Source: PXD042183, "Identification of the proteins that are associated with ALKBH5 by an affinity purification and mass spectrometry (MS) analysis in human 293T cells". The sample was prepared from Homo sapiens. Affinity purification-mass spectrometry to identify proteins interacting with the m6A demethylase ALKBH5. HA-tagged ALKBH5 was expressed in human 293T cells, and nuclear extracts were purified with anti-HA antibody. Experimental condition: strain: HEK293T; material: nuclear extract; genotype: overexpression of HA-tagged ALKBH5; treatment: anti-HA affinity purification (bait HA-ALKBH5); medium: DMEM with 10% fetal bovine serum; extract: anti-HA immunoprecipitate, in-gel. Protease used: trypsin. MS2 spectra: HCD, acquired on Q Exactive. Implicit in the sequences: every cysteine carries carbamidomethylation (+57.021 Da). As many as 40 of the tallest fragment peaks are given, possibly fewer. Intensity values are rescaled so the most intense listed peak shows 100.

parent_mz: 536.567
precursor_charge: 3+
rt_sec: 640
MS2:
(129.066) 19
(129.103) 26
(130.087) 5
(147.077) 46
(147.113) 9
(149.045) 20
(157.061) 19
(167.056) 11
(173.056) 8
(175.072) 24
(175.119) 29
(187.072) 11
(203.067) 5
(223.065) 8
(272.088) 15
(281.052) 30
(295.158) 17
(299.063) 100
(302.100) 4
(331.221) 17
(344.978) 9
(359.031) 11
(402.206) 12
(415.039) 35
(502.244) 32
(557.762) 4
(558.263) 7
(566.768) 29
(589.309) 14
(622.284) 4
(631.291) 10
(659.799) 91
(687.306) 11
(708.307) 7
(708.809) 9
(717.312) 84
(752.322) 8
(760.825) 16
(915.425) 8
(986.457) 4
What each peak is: 175.119 y1 +R | 331.221 y2 +R | 589.309 y4 +EE | 295.158 y4²⁺ | 402.206 y6²⁺ +VD | 502.244 y8²⁺ +AE | 566.768 y9²⁺ +E | 631.291 y10²⁺ +E | 659.799 y11²⁺ +G | 717.312 y12²⁺ +D | 760.825 y13²⁺ +S | 175.072 b2 +SS | 687.306 y5-NH3 | 915.425 y7-NH3 | 986.457 y8-NH3 | 557.762 y9-H2O²⁺ | 622.284 y10-H2O²⁺ | 708.307 y12-H2O²⁺ | 752.322 y13-NH3²⁺ | 157.061 b2-H2O | 272.088 b3-H2O | 147.077 a2 | 173.056 int DG | 187.072 int GE | 203.067 int SD | 302.100 int DGE | 708.809 y12-H2O²⁺ isotope
Best hit: SSDGEEAEVDEERR
Confidence in the match: near certain, 99%
Explained intensity: 65%; Bonds covered: 10 of 13; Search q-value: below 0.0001; From protein: Transcription elongation factor SPT5 (SUPT5H, O00267); Residues: 18-31